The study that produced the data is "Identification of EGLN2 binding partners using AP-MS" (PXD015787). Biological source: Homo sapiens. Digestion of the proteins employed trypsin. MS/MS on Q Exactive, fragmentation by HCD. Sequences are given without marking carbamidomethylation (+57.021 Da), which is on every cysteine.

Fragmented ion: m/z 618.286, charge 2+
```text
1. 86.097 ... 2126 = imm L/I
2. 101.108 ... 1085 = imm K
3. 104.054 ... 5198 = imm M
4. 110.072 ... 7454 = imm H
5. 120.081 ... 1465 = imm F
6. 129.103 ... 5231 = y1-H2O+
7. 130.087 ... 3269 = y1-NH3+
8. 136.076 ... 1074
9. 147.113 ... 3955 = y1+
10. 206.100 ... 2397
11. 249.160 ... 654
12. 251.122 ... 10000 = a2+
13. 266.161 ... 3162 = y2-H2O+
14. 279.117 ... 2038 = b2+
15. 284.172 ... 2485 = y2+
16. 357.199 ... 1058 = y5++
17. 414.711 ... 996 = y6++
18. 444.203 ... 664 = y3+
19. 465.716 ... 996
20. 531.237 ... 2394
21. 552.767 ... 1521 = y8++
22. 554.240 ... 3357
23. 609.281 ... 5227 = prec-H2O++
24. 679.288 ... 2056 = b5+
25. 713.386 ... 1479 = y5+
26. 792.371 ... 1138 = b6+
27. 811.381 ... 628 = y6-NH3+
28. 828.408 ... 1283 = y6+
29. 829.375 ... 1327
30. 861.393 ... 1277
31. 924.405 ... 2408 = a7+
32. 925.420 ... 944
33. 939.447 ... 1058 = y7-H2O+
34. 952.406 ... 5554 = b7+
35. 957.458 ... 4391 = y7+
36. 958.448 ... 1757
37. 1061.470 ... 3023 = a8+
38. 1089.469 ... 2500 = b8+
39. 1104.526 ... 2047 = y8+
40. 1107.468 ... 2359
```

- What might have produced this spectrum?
  MFEDRLCHK [0.99]